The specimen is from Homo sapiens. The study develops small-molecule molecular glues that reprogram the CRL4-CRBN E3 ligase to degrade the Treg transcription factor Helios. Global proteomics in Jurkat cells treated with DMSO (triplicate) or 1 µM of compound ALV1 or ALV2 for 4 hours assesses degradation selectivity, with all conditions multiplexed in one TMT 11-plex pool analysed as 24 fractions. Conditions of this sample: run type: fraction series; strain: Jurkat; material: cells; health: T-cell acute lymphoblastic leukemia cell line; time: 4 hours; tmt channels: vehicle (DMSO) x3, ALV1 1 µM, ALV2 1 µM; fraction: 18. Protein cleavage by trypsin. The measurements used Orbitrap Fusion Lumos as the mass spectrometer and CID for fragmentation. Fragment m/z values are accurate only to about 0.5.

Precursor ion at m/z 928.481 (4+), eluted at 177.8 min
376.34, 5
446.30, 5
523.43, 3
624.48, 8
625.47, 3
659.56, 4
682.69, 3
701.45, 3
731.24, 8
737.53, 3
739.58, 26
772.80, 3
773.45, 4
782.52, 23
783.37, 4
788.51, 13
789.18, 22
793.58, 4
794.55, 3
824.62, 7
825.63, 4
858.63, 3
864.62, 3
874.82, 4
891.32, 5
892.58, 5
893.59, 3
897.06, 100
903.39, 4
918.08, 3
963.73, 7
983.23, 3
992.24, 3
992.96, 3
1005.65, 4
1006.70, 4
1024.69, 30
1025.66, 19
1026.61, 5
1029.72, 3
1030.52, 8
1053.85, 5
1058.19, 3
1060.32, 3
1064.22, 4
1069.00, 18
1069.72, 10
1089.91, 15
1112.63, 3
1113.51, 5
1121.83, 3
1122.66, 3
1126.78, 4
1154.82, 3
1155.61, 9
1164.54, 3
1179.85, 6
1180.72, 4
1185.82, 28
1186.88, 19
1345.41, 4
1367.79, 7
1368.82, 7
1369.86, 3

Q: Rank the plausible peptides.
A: [+229.1629]-TDSLFVLPSRDDATPVRDEPMDAESITFK[+229.1629], confident, 99%

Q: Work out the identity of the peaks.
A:
y(1) 376.34
b(2) 446.30
y(2) 523.43
y(3) 624.48
y(3) iso1 625.47
y(4) 737.53
b(19)+++ 782.52
b(12)++ 788.51
b(5) 793.58
y(5) 824.62
y(5) iso1 825.63
b(6) 892.58
b(6) iso1 893.59
b(7) 1005.65
y(7)-H2O 1006.70
y(7) 1024.69
y(7) iso1 1025.66
y(17)++ 1069.00
y(10) 1367.79
y(10) iso1 1368.82

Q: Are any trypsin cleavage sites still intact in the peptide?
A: 2 left uncut: after R10 and R17.